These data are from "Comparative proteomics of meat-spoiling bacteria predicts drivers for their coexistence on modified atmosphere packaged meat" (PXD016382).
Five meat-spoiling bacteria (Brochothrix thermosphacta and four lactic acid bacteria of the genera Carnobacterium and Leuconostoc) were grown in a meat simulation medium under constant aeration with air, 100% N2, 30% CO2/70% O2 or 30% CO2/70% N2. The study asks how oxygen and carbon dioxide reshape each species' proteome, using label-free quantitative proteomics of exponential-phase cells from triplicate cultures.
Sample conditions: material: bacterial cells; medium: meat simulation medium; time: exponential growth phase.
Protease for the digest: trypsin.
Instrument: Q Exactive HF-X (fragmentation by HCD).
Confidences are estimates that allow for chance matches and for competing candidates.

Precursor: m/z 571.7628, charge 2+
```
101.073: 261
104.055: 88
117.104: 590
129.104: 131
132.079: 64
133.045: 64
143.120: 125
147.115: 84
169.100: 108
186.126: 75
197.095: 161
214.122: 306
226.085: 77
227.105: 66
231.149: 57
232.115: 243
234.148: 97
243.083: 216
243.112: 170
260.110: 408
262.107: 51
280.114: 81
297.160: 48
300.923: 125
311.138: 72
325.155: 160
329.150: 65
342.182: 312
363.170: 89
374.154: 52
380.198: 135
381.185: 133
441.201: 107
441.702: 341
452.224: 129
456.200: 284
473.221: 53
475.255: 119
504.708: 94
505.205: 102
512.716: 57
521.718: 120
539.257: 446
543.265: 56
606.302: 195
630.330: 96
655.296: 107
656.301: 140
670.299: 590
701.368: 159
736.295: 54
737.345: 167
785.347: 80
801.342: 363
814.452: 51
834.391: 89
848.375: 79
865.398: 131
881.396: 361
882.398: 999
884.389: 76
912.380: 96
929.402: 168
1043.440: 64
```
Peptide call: VNQMMSAM[+15.9949]SK, 99%
PTMs: oxidation on M8
Chemical formula: C44H79N13O16S3
Calculated mass: 1141.4930 Da
Error: +15.8 ppm
Matched intensity: 44%
Bond coverage: 9 of 9
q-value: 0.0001
Observed mass: 1141.511 Da
Ion assignments:
670.299 → y(6)
539.257 → y(5)
801.342 → y(7)
342.182 → b(3)
214.122 → b(2)
456.200 → b(4)-17
101.073 → imm Q
606.302 → y(6)-64
929.402 → y(8)
737.345 → y(7)-64
197.095 → b(2)-17
325.155 → b(3)-17
381.185 → y(3)
865.398 → y(8)-64
129.104 → y(1)-18
452.224 → y(4)
475.255 → y(5)-64
234.148 → y(2)
912.380 → y(8)-17
363.170 → y(3)-18
104.055 → imm M
147.115 → y(1)
186.126 → a(2)
1043.440 → y(9)
473.221 → b(4)
374.154 → internal NQM